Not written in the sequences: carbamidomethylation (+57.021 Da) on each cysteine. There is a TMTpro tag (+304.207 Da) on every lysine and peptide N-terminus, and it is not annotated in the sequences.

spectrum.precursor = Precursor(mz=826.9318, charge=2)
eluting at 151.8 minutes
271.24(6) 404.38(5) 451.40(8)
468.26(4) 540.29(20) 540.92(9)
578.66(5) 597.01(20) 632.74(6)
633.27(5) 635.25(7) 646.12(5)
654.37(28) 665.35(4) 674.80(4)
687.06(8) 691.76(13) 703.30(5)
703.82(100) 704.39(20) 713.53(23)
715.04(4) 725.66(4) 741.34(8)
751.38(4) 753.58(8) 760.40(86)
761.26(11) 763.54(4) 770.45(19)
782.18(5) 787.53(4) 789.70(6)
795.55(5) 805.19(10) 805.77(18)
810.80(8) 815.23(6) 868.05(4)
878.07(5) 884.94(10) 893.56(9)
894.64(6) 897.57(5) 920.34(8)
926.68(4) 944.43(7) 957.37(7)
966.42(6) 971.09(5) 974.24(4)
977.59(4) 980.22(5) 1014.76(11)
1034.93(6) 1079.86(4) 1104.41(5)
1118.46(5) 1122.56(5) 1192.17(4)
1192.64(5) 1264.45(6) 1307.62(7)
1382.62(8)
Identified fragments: y6 at 687.06, y9 +CCD at 1122.56, b5 at 966.42, b7 +IL at 1192.64, b8 +D at 1307.62, y8-18 at 944.43, y9-18 at 1104.41
Interpretation: LICCDILDVLD
Est. probability: 90%
Modifications: only the fixed ones; Formula: C65[13C]7H122N14[15N]2O23S2; Error: +0.3 ppm; Intensity explained: 6%; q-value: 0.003; Protein match: 14-3-3 protein epsilon (Ywhae, P62259); Protein's organism: Mus musculus; Precursor neutral mass: 1651.849 Da; Residues the ladder does not order: L1-I2, C3-D5, V9-D11

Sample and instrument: The sample material stems from Mus musculus. Conditions of this sample: material: retina; mixed conditions: nine mouse strains at 4, 12 and 18 months, both sexes, plus pooled carrier channel. Protease used: trypsin. Spectra were recorded on Orbitrap Eclipse using CID fragmentation. Fragment tolerance: 0.5 m/z.